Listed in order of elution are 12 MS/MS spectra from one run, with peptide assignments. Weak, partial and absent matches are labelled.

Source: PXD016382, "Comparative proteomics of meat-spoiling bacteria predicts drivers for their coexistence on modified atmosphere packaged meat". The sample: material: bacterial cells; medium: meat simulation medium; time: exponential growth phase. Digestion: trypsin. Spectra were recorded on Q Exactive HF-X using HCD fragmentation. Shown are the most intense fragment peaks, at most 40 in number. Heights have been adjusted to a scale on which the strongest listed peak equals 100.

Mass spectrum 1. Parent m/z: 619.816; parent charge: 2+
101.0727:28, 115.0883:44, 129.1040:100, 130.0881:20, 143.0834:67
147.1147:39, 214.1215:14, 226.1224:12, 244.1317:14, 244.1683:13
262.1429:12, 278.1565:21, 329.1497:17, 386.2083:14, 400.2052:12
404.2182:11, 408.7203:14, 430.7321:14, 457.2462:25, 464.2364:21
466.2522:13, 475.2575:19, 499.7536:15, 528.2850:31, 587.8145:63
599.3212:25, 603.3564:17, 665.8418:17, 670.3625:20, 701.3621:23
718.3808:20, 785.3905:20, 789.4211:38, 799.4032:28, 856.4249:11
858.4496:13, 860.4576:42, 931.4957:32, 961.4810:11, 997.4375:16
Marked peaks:
- 147.1147: y1 +K
- 278.1565: y2 +M
- 997.4375: y8
- 129.1040: y1-H2O
- 130.0881: y1-NH3
Assignment: KLNQMM(ox)AQMK
Confidence: 45%
Alternative assignments: KLNQM(ox)MAQMK (confidence 45%)

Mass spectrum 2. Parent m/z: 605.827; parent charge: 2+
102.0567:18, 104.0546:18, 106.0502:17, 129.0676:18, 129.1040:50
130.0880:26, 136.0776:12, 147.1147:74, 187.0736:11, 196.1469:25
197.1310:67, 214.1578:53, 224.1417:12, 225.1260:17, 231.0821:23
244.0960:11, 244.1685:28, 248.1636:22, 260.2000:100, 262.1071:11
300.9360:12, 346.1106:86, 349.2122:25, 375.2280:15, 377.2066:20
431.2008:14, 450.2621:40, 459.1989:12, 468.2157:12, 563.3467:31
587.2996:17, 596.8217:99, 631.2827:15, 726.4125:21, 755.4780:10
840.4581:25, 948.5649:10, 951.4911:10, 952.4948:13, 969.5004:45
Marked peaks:
- 147.1147: y1 +K
- 248.1636: y2 +T
- 349.2122: y3 +T
- 450.2621: y4 +T
- 563.3467: y5 +L
- 726.4125: y6 +Y
- 840.4581: y7 +N
- 969.5004: y8 +E
- 129.1040: y1-H2O
- 130.0880: y1-NH3
- 951.4911: y8-H2O
- 224.1417: b2-H2O
- 225.1260: b2-NH3
- 468.2157: b4-NH3
- 631.2827: b5-NH3
- 214.1578: a2
- 596.8217: p-H2O++
- 244.0960: EN internal
- 102.0567: imm E
- 136.0776: imm Y
Assignment: QIENYLTTTK
Confidence: 99%
Formula: C53H87N13O19 | Calculated mass: 1209.6241 Da | Bonds covered: 8 of 9 | Stretches of unproven order: Q1-I2

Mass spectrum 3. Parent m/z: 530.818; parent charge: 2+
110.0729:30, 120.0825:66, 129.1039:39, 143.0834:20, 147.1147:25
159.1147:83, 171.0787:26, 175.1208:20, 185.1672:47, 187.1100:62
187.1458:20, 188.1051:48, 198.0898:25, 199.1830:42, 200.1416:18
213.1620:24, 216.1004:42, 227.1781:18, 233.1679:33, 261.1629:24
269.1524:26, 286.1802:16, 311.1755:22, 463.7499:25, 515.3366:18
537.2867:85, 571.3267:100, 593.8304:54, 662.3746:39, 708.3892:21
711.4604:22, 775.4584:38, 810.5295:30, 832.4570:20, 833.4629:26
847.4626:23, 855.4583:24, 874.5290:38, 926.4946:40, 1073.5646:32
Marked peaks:
- 175.1208: y1 +R
- 515.3366: y4 +QLV
- 662.3746: y5 +M(ox)
- 775.4584: y6 +L
- 874.5290: y7 +V
- 187.1100: b2 +SV
- 286.1802: b3 +V
- 711.4604: y6-CH4SO
- 810.5295: y7-CH4SO
- 159.1147: a2
Assignment: SVVLM(ox)QLVR
Confidence: 99%
Formula: C46H85N13O13S | Calculated mass: 1059.6111 Da | Bonds covered: 5 of 8 | Stretches of unproven order: S1-V2, Q6-V8

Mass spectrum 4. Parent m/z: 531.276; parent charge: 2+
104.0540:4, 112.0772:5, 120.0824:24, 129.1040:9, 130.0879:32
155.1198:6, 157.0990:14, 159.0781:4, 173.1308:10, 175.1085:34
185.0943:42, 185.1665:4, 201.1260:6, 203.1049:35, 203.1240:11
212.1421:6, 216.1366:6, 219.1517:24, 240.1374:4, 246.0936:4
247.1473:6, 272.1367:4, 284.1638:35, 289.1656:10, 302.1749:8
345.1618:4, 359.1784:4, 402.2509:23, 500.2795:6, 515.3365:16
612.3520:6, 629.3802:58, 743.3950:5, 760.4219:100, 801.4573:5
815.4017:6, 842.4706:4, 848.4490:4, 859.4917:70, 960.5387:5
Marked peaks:
- 815.4017: y7
- 247.1473: b2 +FV
- 219.1517: a2
- 120.0824: imm F
Assignment: FVSFASKFE
Confidence: 60%
Alternative assignments: other (confidence 40%)

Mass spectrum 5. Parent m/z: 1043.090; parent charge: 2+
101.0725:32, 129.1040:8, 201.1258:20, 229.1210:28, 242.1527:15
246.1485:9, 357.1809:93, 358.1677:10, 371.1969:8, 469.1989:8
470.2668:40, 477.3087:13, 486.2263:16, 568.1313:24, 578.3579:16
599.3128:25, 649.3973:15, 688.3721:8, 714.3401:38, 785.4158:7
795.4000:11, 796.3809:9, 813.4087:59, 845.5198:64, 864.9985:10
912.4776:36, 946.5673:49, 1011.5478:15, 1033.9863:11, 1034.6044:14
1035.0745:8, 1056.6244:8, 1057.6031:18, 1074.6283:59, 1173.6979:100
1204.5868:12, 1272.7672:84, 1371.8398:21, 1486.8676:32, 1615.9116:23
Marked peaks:
- 477.3087: y4
- 578.3579: y5 +T
- 649.3973: y6 +A
- 845.5198: y8 +PV
- 946.5673: y9 +T
- 1074.6283: y10 +Q
- 1173.6979: y11 +V
- 1272.7672: y12 +V
- 1371.8398: y13 +V
- 1486.8676: y14 +D
- 1615.9116: y15 +E
- 864.9985: y16++ +L
- 229.1210: b2 +DL
- 357.1809: b3 +Q
- 470.2668: b4 +L
- 599.3128: b5 +E
- 714.3401: b6 +D
- 813.4087: b7 +V
- 912.4776: b8 +V
- 1011.5478: b9 +V
- 129.1040: y1-H2O
- 1056.6244: y10-H2O
- 1057.6031: y10-NH3
- 795.4000: b7-H2O
- 796.3809: b7-NH3
- 201.1258: a2
- 785.4158: a7
- 242.1527: LQ internal
- 358.1677: LED internal
- 371.1969: QLE internal
- 486.2263: QLED internal
- 101.0725: imm Q
Assignment: DLQLEDVVVQTPVATTTKK
Confidence: 99%
Formula: C91H157N23O32 | Calculated mass: 2084.1365 Da | Bonds covered: 13 of 18 | Stretches of unproven order: D1-L2, P12-V13, T16-K19

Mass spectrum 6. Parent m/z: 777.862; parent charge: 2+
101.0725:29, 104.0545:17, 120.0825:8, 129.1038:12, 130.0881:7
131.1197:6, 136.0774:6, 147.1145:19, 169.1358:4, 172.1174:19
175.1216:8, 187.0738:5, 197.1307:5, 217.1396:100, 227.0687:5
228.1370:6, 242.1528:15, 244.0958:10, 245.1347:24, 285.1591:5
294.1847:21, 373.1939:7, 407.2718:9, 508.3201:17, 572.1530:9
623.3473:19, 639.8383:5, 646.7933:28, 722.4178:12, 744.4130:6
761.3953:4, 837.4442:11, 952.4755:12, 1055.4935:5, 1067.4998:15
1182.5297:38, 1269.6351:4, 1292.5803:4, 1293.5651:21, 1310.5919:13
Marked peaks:
- 147.1145: y1 +K
- 294.1847: y2 +F
- 407.2718: y3 +L
- 508.3201: y4 +T
- 623.3473: y5 +D
- 722.4178: y6 +V
- 837.4442: y7 +D
- 952.4755: y8 +D
- 1067.4998: y9 +D
- 1182.5297: y10 +D
- 1310.5919: y11 +Q
- 245.1347: b2 +ML
- 373.1939: b3 +Q
- 129.1038: y1-H2O
- 130.0881: y1-NH3
- 1292.5803: y11-H2O
- 1293.5651: y11-NH3
- 646.7933: y11-H2O++
- 217.1396: a2
- 242.1528: LQ internal
- 244.0958: QD internal
- 101.0725: imm Q
- 104.0545: imm M
- 120.0825: imm F
Assignment: MLQDDDDVDTLFK
Confidence: 99%
Formula: C66H103N15O26S | Calculated mass: 1553.6919 Da | Bonds covered: 11 of 12 | Stretches of unproven order: M1-L2

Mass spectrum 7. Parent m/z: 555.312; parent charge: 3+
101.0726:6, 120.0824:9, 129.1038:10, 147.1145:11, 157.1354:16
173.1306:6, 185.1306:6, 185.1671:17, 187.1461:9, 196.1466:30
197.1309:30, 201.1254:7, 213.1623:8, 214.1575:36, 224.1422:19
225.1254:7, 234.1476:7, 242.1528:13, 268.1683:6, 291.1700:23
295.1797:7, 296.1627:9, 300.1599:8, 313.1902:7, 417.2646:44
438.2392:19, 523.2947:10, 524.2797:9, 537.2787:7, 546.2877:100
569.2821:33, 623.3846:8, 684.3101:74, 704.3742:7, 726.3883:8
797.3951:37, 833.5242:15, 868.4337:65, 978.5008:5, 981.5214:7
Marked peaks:
- 704.3742: y6
- 726.3883: y13++
- 213.1623: b2 +VI
- 185.1671: a2
- 120.0824: imm F
Assignment: VITGLESFLADNTKR
Confidence: 60%
Alternative assignments: other (confidence 40%)

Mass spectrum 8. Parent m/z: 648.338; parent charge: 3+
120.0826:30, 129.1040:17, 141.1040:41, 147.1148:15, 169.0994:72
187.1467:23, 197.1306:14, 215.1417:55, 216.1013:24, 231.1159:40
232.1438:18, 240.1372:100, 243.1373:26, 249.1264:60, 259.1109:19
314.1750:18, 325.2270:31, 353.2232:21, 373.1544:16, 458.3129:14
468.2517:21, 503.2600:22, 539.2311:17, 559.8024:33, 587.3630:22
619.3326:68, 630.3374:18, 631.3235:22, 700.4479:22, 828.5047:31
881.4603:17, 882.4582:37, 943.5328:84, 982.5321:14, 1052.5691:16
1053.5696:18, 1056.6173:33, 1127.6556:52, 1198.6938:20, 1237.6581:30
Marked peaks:
- 1237.6581: y11
- 619.3326: y11++
- 215.1417: y2-H2O
- 259.1109: b2-H2O
- 373.1544: b3-H2O
- 249.1264: a2
- 120.0826: imm F
Assignment: EFNTTLPEDLKGLHDLT
Confidence: 60%
Alternative assignments: other (confidence 40%)

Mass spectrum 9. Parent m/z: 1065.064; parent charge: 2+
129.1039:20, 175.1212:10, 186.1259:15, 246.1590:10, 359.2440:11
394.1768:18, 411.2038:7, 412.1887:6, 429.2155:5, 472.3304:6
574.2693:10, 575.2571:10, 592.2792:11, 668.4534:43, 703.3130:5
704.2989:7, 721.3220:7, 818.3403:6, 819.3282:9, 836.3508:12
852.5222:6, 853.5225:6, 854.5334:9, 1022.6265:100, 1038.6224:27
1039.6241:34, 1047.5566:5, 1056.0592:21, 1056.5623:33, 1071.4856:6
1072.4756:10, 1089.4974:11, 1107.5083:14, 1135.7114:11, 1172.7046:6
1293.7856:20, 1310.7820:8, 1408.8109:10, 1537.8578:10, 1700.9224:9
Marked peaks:
- 175.1212: y1 +R
- 246.1590: y2 +A
- 359.2440: y3 +I
- 472.3304: y4 +I
- 668.4534: y6 +PV
- 854.5334: y7 +W
- 1022.6265: y9 +PA
- 1135.7114: y10 +I
- 1293.7856: y12 +GT
- 1408.8109: y13 +D
- 1537.8578: y14 +E
- 1700.9224: y15 +Y
- 429.2155: b4
- 592.2792: b5 +Y
- 721.3220: b6 +E
- 836.3508: b7 +D
- 1107.5083: b10 +GTI
- 411.2038: b4-H2O
- 412.1887: b4-NH3
- 574.2693: b5-H2O
- 575.2571: b5-NH3
- 703.3130: b6-H2O
- 704.2989: b6-NH3
- 818.3403: b7-H2O
- 819.3282: b7-NH3
- 1089.4974: b10-H2O
- 1056.0592: p-H2O++
- 1056.5623: p-NH3++
- 186.1259: GK internal
Assignment: ENGKYEDGTIPAWPVIIAR
Confidence: 90%
Formula: C97H149N25O29 | Calculated mass: 2128.0953 Da | Bonds covered: 12 of 18 | Stretches of unproven order: E1-K4, G8-T9, P11-A12, P14-V15

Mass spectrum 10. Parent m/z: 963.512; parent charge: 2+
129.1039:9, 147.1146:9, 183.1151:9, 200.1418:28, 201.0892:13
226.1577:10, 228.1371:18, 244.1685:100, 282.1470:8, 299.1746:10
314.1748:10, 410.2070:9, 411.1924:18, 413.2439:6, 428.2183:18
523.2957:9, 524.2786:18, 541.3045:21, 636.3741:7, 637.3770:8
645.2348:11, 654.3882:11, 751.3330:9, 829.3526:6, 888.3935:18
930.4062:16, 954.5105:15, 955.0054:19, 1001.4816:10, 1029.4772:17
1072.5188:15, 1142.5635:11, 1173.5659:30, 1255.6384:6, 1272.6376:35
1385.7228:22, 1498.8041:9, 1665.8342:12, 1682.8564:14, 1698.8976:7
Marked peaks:
- 147.1146: y1 +K
- 244.1685: y2 +P
- 751.3330: y6
- 888.3935: y7 +H
- 1001.4816: y8 +I
- 1072.5188: y9 +A
- 1173.5659: y10 +T
- 1272.6376: y11 +V
- 1385.7228: y12 +I
- 1498.8041: y13 +L
- 1698.8976: y15 +AE
- 228.1371: b2 +QV
- 299.1746: b3 +A
- 428.2183: b4 +E
- 541.3045: b5 +L
- 654.3882: b6 +I
- 1682.8564: b15
- 129.1039: y1-H2O
- 226.1577: y2-H2O
- 282.1470: b3-NH3
- 410.2070: b4-H2O
- 411.1924: b4-NH3
- 523.2957: b5-H2O
- 524.2786: b5-NH3
- 636.3741: b6-H2O
- 1665.8342: b15-NH3
- 200.1418: a2
- 954.5105: p-H2O++
- 955.0054: p-NH3++
- 201.0892: AE internal
- 314.1748: AEL internal
- 413.2439: VAEL internal
Assignment: QVAELIVTAIHNYDDPK
Confidence: 99%
Formula: C86H136N22O28 | Calculated mass: 1924.9894 Da | Bonds covered: 12 of 16 | Stretches of unproven order: Q1-V2, N12-D15

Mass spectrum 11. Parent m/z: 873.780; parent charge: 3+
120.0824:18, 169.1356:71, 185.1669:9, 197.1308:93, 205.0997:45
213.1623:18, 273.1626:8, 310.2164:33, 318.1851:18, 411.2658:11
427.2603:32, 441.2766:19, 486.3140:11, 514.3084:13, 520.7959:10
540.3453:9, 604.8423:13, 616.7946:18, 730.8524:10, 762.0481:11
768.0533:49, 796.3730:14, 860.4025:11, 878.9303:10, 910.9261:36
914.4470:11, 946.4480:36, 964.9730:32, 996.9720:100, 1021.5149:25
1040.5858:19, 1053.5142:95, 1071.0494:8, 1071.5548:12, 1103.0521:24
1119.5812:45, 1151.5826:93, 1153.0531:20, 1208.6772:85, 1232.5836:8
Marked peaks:
- 1232.5836: y10
- 616.7946: y10++
- 730.8524: y12++ +LD
- 796.3730: y13++ +M
- 860.4025: y14++ +Q
- 910.9261: y15++ +T
- 946.4480: y16++ +A
- 996.9720: y17++ +T
- 1053.5142: y18++ +I
- 1103.0521: y19++ +V
- 1151.5826: y20++ +P
- 768.0533: y20+++
- 205.0997: b2 +FG
- 318.1851: b3 +L
- 514.3084: b5 +PV
- 878.9303: y15-CH4SO++
- 914.4470: y16-CH4SO++
- 964.9730: y17-CH4SO++
- 1021.5149: y18-CH4SO++
- 1071.0494: y19-CH4SO++
- 1119.5812: y20-CH4SO++
- 486.3140: a5
- 169.1356: PV-CO internal
- 185.1669: VI-CO internal
- 197.1308: PV internal
- 213.1623: VI internal
- 310.2164: LPV internal
- 411.2658: PVIT internal
- 120.0824: imm F
- 1071.5548: y19-CH4SO++ isotope
Assignment: FGLPVITATQMLDSM(ox)EENPRPTR
Confidence: 99%
Formula: C112H183N31O37S2 | Calculated mass: 2618.2833 Da | Bonds covered: 11 of 22 | Stretches of unproven order: F1-G2, L12-D13, S14-R23

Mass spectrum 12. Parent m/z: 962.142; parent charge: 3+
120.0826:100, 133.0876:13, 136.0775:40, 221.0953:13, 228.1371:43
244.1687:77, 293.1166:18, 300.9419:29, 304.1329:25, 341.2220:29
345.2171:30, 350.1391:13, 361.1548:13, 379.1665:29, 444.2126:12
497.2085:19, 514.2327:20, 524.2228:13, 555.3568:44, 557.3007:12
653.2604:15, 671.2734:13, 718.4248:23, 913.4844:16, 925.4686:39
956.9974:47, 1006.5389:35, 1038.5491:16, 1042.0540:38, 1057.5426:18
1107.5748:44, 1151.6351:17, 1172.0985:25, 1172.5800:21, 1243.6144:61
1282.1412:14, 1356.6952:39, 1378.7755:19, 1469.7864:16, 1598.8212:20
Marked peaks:
- 244.1687: y2 +PK
- 345.2171: y3 +T
- 555.3568: y5 +PI
- 718.4248: y6 +Y
- 1057.5426: y9 +SHD
- 1243.6144: y11 +GE
- 1356.6952: y12 +I
- 1469.7864: y13 +I
- 1598.8212: y14 +E
- 913.4844: y16++ +NI
- 956.9974: y17++ +S
- 1006.5389: y18++ +V
- 1042.0540: y19++ +A
- 1107.5748: y20++ +M
- 1172.0985: y21++ +E
- 1282.1412: y23++ +GY
- 379.1665: b4
- 671.2734: b6 +YE
- 304.1329: b3-H2O
- 361.1548: b4-H2O
- 524.2228: b5-H2O
- 653.2604: b6-H2O
- 221.0953: GY internal
- 228.1371: NI internal
- 293.1166: YE internal
- 350.1391: GYE internal
- 444.2126: SNIE internal
- 497.2085: FGYE internal
- 120.0826: imm F
- 136.0775: imm Y
Assignment: SSFGYEMAVSNIEIIGESHDYPITPK
Confidence: 99%
Formula: C129H194N30O43S | Calculated mass: 2883.3637 Da | Bonds covered: 17 of 25 | Stretches of unproven order: S1-F3, N11-I12, G16-E17, S18-D20, P22-I23, P25-K26